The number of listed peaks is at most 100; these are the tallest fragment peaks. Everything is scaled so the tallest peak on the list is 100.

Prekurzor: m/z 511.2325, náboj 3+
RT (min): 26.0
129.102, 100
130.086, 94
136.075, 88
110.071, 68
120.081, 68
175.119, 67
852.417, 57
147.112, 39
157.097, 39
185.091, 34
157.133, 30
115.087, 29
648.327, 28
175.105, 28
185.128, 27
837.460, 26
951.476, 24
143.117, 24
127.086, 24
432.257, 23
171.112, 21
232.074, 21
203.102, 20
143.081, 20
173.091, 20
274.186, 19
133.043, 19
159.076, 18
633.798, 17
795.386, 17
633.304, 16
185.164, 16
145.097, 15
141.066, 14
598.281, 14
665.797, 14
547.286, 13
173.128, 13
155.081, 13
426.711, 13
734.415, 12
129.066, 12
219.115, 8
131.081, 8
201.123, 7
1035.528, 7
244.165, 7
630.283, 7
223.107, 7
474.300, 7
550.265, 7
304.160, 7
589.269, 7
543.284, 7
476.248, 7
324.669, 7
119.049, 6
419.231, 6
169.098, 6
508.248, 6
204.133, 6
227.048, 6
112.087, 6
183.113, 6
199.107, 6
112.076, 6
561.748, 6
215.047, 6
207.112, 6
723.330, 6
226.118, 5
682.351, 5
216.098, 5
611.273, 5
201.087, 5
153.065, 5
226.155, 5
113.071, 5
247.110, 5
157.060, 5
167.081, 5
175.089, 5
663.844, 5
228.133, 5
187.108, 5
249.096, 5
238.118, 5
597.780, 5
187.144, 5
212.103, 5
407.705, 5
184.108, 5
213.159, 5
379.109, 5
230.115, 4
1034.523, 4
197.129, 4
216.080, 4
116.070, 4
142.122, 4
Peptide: TTAC[Carbamidomethyl]M[Oxidation]VGFTDKER
Certainty: 99%
Competing matches: none in contention
Mods: carbamidomethylation on C4 and oxidation on M5
Chemical formula: C62H102N18O23S2
Calculated mass: 1530.6807 Da
Bond coverage: 9 of 12
Protein match: Heat shock protein 70 (PANT1444_LOCUS20574, A0A7S0NFU7)
Protein positions: 34-46
Organism: Phaeocystis antarctica
Measured neutral mass: 1530.676 Da
Order not fixed by the main ion series: A3-M5
Assigned peaks:
- 112.087: imm(R-NH3)
- 120.081: imm(F)
- 133.043: imm(C(cam))
- 175.105: a2
- 175.119: y1
- 185.091: b2-H2O
- 203.102: b2
- 304.160: y2
- 324.669: y5^2+
- 379.109: AC[Carbamidomethyl]M[Oxidation] internal
- 426.711: y7^2+
- 432.257: y3
- 476.248: y8^2+
- 547.286: y4
- 648.327: y5
- 795.386: y6
- 852.417: y7
- 951.476: y8
- 1034.523: y9-CH4SO

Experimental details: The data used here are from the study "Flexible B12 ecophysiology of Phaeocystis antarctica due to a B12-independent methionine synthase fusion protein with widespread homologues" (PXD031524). This one is from Phaeocystis antarctica. Digestion of the proteins employed trypsin. Instrument = Q Exactive.